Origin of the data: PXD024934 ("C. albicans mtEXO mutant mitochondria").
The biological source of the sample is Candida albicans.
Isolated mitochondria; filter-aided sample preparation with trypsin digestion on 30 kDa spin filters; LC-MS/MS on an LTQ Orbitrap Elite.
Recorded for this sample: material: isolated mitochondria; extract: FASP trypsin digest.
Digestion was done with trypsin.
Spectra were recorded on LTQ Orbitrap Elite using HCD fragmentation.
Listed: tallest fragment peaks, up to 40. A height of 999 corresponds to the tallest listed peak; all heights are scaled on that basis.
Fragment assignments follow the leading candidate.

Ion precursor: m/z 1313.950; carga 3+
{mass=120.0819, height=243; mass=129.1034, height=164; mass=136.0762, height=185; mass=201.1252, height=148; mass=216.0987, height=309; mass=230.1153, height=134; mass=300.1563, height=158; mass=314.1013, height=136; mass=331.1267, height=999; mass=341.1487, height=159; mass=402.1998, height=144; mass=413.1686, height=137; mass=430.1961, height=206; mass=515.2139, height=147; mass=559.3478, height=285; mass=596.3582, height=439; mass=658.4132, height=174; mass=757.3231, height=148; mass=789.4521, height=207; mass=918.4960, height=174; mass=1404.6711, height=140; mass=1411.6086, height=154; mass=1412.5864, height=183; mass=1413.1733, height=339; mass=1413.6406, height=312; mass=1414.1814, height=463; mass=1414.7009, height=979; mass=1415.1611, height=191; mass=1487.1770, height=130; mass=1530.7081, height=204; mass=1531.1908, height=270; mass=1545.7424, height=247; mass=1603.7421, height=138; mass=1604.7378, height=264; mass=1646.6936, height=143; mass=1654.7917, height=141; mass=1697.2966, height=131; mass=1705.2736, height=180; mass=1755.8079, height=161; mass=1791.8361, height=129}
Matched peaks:
120.08  imm. F
129.10  y1-H2O+
201.13  int. VT
216.10  b2+
300.16  int. GEL
314.10  b3-NH3+
331.13  b3+
402.20  a4+
413.17  b4-NH3+
430.20  b4+
559.35  y5+
658.41  y6+
789.45  y7+
918.50  y8+
1404.67  y26-H2O++
1413.64  y26++
1414.70  y13+
1487.18  y27++
1530.71  y28++
1545.74  y14+
1654.79  y30++
1705.27  y31++
1755.81  y32++
Leading candidate: TNDVTTTFSFPEGEGVDHSQ[Deamidated]MIMPGDNIEMVGELIK - 0.45; or TNDVTTTFSFPEGEGVDHSQMIMPGDNIEMVGELIK selected as M+1 - 0.35; or none of these - 0.20
A deamidated peptide is hard to tell from a heavier isotope of the unmodified one.
Measured neutral mass: 3938.828 Da